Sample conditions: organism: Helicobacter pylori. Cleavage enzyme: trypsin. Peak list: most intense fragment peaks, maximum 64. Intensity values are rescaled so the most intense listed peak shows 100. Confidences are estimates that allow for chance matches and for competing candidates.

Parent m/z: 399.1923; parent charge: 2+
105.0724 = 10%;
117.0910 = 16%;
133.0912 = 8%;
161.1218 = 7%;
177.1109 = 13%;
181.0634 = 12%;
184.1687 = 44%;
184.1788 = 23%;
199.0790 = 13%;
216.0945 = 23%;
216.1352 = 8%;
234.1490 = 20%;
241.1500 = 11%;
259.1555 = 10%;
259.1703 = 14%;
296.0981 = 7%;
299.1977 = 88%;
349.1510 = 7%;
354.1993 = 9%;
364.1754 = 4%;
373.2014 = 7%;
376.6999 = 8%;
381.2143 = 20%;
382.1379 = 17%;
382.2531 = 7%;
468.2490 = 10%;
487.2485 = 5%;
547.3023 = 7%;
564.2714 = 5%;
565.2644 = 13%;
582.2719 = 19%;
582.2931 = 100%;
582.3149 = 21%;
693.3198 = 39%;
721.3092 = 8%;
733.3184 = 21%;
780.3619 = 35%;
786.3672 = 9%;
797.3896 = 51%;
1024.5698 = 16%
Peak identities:
234.1490 → y2
381.2143 → y3
468.2490 → y4
582.2931 → y5
216.0945 → b2
216.1352 → y2-H2O
564.2714 → y5-H2O
565.2644 → y5-NH3
693.3198 → y6-NH3
797.3896 → parent
349.1510 → internal NSF
Sequences that fit:
1) SQNSFSK (confidence 90%)
Formula: C33H52N10O13
Monoisotopic mass: 796.3715 Da
Backbone bonds with an ion: 4 of 6
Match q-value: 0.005
Protein match: UPF0323 lipoprotein HP_0232 (HP_0232, O25018)
Position in protein: 170-176
Measured neutral mass: 796.370 Da
Order not shown by the fragments: S1-Q2, S6-K7